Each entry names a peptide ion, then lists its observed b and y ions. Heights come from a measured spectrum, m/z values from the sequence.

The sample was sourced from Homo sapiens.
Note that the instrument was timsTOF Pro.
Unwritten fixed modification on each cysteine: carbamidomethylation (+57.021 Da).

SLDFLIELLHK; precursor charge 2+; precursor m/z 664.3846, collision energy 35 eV
- 284.172 , 60 y2
- 316.150 , 100 b3
- 397.256 , 40 y3
- 463.219 , 39 b4
- 510.340 , 20 y4
- 576.303 , 34 b5
- 639.382 , 59 y5
- 689.387 , 16 b6
- 752.466 , 70 y6
- 818.429 , 10 b7
- 865.551 , 49 y7
- 931.513 , 13 b8
- 1012.619 , 28 y8
- 1044.598 , 20 b9
- 1127.646 , 26 y9

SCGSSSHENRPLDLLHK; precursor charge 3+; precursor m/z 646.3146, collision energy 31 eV
- 248.070 , 42 b2
- 284.172 , 26 y2
- 305.091 , 30 b3
- 392.123 , 20 b4
- 397.256 , 24 y3
- 479.155 , 8 b5
- 510.340 , 18 y4
- 551.720 , 20 b10(2+)
- 553.327 , 41 y9(2+)
- 566.188 , 14 b6
- 617.849 , 20 y10(2+)
- 625.367 , 4 y5
- 686.378 , 51 y11(2+)
- 703.246 , 23 b7
- 714.302 , 32 b13(2+)
- 729.894 , 41 y12(2+)
- 770.844 , 19 b14(2+)
- 773.410 , 41 y13(2+)
- 816.926 , 25 y14(2+)
- 827.386 , 92 b15(2+)
- 832.289 , 26 b8
- 835.504 , 16 y7
- 845.437 , 100 y15(2+)
- 895.916 , 20 b16(2+)
- 925.452 , 3 y16(2+)
- 946.332 , 3 b9
- 991.605 , 5 y8
- 1102.433 , 8 b10

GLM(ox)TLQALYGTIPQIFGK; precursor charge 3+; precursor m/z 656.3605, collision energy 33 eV
- 351.203 , 52 y3
- 464.287 , 48 y4
- 660.339 , 38 b6
- 689.398 , 100 y6
- 731.376 , 12 b7
- 844.460 , 38 b8
- 960.551 , 32 y9

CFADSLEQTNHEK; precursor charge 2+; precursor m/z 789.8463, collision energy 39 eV
- 308.106 , 100 b2
- 413.214 , 98 y3
- 885.406 , 63 y7
- 998.490 , 96 y8
- 1200.549 , 71 y10
- 1271.586 , 65 y11

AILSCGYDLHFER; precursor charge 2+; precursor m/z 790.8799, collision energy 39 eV
- 304.162 , 87 y2
- 451.230 , 35 y3
- 588.289 , 97 y4
- 701.373 , 69 y5
- 816.400 , 52 y6
- 979.463 , 16 y7
- 1036.485 , 100 y8
- 1196.515 , 40 y9
- 1283.547 , 35 y10
- 1396.631 , 45 y11

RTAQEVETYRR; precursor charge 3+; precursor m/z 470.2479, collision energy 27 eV
- 258.156 , 15 b2
- 298.169 , 22 y4(2+)
- 329.193 , 13 b3
- 331.220 , 3 y2
- 362.690 , 15 y5(2+)
- 412.225 , 58 y6(2+)
- 457.252 , 54 b4
- 476.746 , 12 y7(2+)
- 494.283 , 24 y3
- 540.775 , 13 y8(2+)
- 576.294 , 47 y9(2+)
- 586.294 , 100 b5
- 595.331 , 25 y4
- 617.812 , 29 b10(2+)
- 626.818 , 72 y10(2+)
- 685.363 , 26 b6
- 724.374 , 25 y5
- 814.405 , 14 b7
- 823.442 , 9 y6
- 915.453 , 10 b8
- 952.485 , 13 y7
- 1078.516 , 2 b9
- 1151.580 , 4 y9

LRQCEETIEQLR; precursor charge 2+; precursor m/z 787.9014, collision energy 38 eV
- 288.203 , 98 y2
- 398.251 , 100 b3
- 416.262 , 85 y3
- 545.304 , 82 y4
- 658.388 , 79 y5
- 687.324 , 92 b5
- 759.436 , 79 y6
- 816.367 , 75 b6
- 888.479 , 74 y7
- 917.415 , 38 b7
- 1159.541 , 20 b9

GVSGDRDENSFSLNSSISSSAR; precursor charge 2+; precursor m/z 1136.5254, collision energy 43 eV
- 507.252 , 100 y5
- 687.306 , 83 b7
- 794.400 , 47 y8
- 816.348 , 35 b8
- 930.391 , 55 b9
- 1021.527 , 47 y10

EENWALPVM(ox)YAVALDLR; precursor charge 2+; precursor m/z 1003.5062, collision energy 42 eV
- 373.135 , 67 b3
- 403.230 , 65 y3
- 516.314 , 66 y4
- 559.215 , 100 b4
- 587.351 , 14 y5
- 630.252 , 62 b5
- 686.420 , 37 y6
- 743.336 , 97 b6
- 840.389 , 67 b7
- 920.520 , 27 y8
- 1067.555 , 39 y9
- 1166.624 , 33 y10
- 1263.677 , 38 y11
- 1376.761 , 15 y12

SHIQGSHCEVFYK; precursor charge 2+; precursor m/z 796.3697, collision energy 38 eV
- 225.098 , 47 b2
- 310.176 , 52 y2
- 338.182 , 71 b3
- 457.245 , 100 y3
- 466.241 , 45 b4
- 523.262 , 11 b5
- 556.313 , 28 y4
- 610.294 , 21 b6
- 685.356 , 21 y5
- 747.353 , 34 b7
- 845.386 , 26 y6
- 907.384 , 15 b8
- 982.445 , 22 y7
- 1036.427 , 31 b9
- 1069.477 , 5 y8
- 1126.499 , 5 y9
- 1135.495 , 15 b10
- 1254.557 , 23 y10
- 1282.563 , 22 b11
- 1367.641 , 21 y11
- 1445.627 , 26 b12

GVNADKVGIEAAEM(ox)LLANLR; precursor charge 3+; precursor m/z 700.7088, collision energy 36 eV
- 288.203 , 17 y2
- 342.177 , 26 b4
- 402.246 , 26 y3
- 423.747 , 34 y7(2+)
- 457.204 , 32 b5
- 473.283 , 34 y4
- 488.268 , 31 y8(2+)
- 492.261 , 42 b10(2+)
- 527.780 , 33 b11(2+)
- 563.299 , 14 b12(2+)
- 585.299 , 12 b6
- 586.367 , 100 y5
- 627.820 , 41 b13(2+)
- 684.367 , 24 b7
- 699.451 , 69 y6
- 701.338 , 53 b14(2+)
- 741.389 , 10 b8
- 846.487 , 7 y7
- 854.473 , 5 b9
- 879.975 , 30 y16(2+)
- 915.493 , 33 y17(2+)
- 972.515 , 11 y18(2+)
- 975.529 , 27 y8
- 983.516 , 29 b10
- 1046.566 , 20 y9
- 1054.553 , 6 b11
- 1117.603 , 6 y10
- 1125.590 , 5 b12